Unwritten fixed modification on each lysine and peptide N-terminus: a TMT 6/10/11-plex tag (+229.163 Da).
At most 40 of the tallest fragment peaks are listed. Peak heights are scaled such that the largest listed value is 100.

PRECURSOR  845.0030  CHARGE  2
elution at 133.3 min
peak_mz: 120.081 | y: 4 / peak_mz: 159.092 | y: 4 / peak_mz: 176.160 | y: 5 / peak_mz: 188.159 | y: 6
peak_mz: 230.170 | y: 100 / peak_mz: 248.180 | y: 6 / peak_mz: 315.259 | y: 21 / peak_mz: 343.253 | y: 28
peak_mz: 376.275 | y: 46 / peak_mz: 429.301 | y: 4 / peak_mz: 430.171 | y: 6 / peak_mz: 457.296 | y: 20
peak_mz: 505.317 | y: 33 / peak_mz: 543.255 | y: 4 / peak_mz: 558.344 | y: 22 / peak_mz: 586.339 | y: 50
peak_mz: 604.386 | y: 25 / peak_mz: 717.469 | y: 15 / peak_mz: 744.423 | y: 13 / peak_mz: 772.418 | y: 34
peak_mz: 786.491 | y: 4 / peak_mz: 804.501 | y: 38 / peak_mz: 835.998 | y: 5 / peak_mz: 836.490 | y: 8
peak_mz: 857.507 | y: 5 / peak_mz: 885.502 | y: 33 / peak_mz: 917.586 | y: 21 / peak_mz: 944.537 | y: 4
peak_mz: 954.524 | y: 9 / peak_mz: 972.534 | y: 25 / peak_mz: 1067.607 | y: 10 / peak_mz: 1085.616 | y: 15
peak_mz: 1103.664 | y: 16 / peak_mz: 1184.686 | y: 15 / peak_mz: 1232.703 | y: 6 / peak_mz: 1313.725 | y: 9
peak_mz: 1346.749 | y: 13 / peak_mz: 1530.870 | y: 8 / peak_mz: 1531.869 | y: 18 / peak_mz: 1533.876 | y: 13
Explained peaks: 376.275 is y1 +K; 505.317 is y2 +E; 604.386 is y3 +V; 717.469 is y4 +L; 804.501 is y5 +S; 917.586 is y6 +L; 1103.664 is y7 +W; 1232.703 is y8 +E; 1346.749 is y9 +N; 343.253 is b1 +I; 457.296 is b2 +N; 586.339 is b3 +E; 772.418 is b4 +W; 885.502 is b5 +L; 972.534 is b6 +S; 1085.616 is b7 +L; 1184.686 is b8 +V; 1313.725 is b9 +E; 786.491 is y5-H2O; 954.524 is b6-H2O; 1067.607 is b7-H2O; 315.259 is a1; 429.301 is a2; 558.344 is a3; 744.423 is a4; 857.507 is a5; 944.537 is a6; 835.998 is prec-H2O(2+); 836.490 is prec-NH3(2+); 430.171 is int(NEW); 543.255 is int(NEWL); 159.092 is W immonium; 230.170 is intact tag
Assignment: INEWLSLVEK (99%)
PTMs: only the fixed ones; Formula: C73[13C]8H131N15[15N]2O21; Precursor error: -0.0 ppm; Intensity explained: 92%; Backbone bonds with an ion: 9 of 9; Observed mass: 1687.991 Da

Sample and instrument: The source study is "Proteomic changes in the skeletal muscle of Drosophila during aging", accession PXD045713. The specimen is from Drosophila melanogaster. The peptides come from proteins digested with trypsin. Spectra from Orbitrap Fusion, fragmentation method HCD.